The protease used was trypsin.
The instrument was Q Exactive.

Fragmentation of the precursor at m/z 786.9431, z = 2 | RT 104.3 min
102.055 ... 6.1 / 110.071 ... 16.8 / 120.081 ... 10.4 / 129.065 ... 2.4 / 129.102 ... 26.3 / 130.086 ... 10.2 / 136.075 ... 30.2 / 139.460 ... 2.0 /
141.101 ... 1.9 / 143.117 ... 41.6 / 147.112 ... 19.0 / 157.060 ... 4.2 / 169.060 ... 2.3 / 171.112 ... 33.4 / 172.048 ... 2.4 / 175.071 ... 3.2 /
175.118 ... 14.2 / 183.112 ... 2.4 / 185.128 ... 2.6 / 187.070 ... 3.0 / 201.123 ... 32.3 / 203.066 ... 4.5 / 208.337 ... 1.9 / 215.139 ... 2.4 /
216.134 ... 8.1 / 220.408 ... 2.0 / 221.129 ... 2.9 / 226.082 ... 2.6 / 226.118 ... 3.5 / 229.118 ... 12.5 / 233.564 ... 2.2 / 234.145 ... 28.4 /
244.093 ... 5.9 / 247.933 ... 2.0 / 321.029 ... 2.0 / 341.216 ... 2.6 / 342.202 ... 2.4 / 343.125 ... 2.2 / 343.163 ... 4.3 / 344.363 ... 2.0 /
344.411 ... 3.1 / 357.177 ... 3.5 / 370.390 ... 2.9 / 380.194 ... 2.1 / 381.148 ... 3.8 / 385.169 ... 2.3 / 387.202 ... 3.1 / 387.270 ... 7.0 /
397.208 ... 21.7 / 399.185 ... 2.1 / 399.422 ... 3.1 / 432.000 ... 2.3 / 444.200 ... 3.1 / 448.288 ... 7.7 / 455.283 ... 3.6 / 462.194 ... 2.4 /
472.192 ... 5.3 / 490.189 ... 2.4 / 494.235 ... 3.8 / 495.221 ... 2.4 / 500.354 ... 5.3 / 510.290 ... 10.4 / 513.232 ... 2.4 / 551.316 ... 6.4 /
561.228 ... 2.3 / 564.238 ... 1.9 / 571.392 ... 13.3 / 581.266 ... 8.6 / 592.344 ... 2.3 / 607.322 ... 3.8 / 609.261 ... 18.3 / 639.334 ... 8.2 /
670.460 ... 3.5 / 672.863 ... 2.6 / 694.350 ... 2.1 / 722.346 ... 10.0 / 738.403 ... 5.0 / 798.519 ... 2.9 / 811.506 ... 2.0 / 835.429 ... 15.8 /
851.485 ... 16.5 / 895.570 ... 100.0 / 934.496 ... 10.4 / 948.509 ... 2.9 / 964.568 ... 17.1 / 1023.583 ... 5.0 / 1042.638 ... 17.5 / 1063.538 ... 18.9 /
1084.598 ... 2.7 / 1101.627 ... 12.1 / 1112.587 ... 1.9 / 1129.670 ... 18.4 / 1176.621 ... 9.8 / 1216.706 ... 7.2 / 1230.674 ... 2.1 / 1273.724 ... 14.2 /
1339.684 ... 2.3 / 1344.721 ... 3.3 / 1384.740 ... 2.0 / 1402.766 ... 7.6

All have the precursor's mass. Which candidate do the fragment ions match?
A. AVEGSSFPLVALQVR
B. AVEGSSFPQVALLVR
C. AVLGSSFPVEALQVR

Choose B, AVEGSSFPQVALLVR.

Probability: 0.99
Annotation: y8 895.570, a2 143.117, b2 171.112, y10 1129.670, y9 1042.638, y12 1273.724, y1 175.118, y5 571.392, imm(F) 120.081, y8++ 448.288, y13 1402.766, y11 1216.706, y3 387.270, imm(E) 102.055, y4 500.354, y6 670.460, b4 357.177, y7 798.519, b6-H2O 513.232